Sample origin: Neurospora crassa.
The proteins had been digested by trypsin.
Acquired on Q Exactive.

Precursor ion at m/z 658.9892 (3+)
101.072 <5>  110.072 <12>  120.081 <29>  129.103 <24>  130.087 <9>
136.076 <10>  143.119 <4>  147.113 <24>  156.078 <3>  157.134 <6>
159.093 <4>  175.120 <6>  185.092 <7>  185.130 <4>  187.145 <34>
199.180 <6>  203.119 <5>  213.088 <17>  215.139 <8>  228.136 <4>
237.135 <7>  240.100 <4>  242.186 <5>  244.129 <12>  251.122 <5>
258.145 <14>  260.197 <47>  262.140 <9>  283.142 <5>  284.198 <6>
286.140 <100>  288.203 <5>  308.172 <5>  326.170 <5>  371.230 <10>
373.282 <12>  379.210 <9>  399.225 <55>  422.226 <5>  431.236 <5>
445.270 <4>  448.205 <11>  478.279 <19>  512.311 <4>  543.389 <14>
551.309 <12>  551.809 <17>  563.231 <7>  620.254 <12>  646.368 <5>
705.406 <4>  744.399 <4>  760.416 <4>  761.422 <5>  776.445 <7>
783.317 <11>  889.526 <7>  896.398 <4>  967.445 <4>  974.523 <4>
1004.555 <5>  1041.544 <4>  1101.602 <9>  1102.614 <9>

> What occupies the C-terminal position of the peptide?
That is lysine (K).

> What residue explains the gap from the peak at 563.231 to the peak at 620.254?
The gap amounts to 57.023; the matching residue is glycine (G) at residue mass 57.021.

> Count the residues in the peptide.
The peptide is 19 residues long.

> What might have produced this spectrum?
VHAAVPANTFAIYGN(deam)GEDK (0.99)

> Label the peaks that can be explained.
[(110.072, "immonium H"), (120.081, "immonium F"), (129.103, "y1-18"), (130.087, "y1-17"), (136.076, "immonium Y"), (147.113, "y1"), (237.135, "b2"), (244.129, "y2-18"), (262.140, "y2"), (283.142, "internal-PAN"), (308.172, "b3"), (379.210, "b4"), (422.226, "b9-18^2"), (431.236, "b9^2"), (448.205, "y4"), (478.279, "b5"), (563.231, "y5"), (620.254, "y6"), (646.368, "b7"), (760.416, "b8"), (783.317, "y7"), (896.398, "y8"), (967.445, "y9")]

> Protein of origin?
Nascent polypeptide-associated complex subunit beta (npc-2, Q7SDU4), residues 77 to 95.

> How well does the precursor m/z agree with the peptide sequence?
Calculated m/z 658.9900 implies an error of -1.3 ppm.

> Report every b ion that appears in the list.
b2, b3, b4, b5, b7, b8 and b9.

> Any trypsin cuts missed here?
None were missed.